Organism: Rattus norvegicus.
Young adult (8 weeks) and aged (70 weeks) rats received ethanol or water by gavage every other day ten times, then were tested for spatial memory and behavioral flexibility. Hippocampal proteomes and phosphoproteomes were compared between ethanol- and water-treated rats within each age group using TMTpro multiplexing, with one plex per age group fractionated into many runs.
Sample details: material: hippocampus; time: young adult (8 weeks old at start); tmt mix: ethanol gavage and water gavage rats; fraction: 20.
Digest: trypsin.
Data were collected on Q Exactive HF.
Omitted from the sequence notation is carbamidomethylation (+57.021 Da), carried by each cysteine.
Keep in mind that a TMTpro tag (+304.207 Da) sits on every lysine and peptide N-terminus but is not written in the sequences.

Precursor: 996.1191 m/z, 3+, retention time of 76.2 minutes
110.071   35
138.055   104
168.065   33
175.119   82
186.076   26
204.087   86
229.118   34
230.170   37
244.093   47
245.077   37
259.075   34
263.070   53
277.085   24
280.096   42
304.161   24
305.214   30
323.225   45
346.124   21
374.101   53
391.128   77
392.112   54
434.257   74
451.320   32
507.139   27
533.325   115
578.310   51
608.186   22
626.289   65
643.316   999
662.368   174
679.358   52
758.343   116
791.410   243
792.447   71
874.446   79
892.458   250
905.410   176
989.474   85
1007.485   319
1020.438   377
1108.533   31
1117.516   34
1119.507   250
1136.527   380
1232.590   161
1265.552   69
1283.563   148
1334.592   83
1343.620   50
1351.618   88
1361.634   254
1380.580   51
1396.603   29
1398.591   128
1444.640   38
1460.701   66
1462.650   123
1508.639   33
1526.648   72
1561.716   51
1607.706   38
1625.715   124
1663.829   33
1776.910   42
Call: EVEETDEM[Oxidation]DQVELVDFDPNQER
Conf.: 0.99
Mods: oxidation on M8
Elemental formula: C118[13C]7H193N29[15N]2O51S
Error: -0.1 ppm
Matched intensity: 87%
Source protein: DnaJ homolog subfamily A member 1 (Dnaja1, P63036)
Position in protein: 351-372
Order taken from the database: P18-Q20
Marked peaks: 175.119 y1; 229.118 int VE; 244.093 int DQ; 245.077 int DE; 259.075 int EM[Oxidation]-H2O; 263.070 int M[Oxidation]D; 277.085 int EM[Oxidation]; 304.161 y2; 305.214 intact tag; 346.124 int ETD; 374.101 int DEM[Oxidation]-H2O; 391.128 int M[Oxidation]DQ; 392.112 int DEM[Oxidation]; 434.257 b1; 507.139 int DEM[Oxidation]D; 533.325 b2; 626.289 y5-NH3; 643.316 y5; 662.368 b3; 758.343 y6; 791.410 b4; 874.446 b5-H2O; 892.458 b5; 905.410 y7; 989.474 b6-H2O; 1007.485 b6; 1020.438 y8; 1108.533 a7; 1119.507 y9; 1136.527 b7; 1232.590 y10; 1265.552 b8-H2O; 1283.563 b8; 1334.592 b9-CH4SO; 1343.620 y11-H2O; 1361.634 y11; 1380.580 b9-H2O; 1398.591 b9; 1460.701 y12; 1462.650 b10-CH4SO; 1508.639 b10-H2O; 1526.648 b10; 1561.716 b11-CH4SO; 1607.706 b11-H2O; 1625.715 b11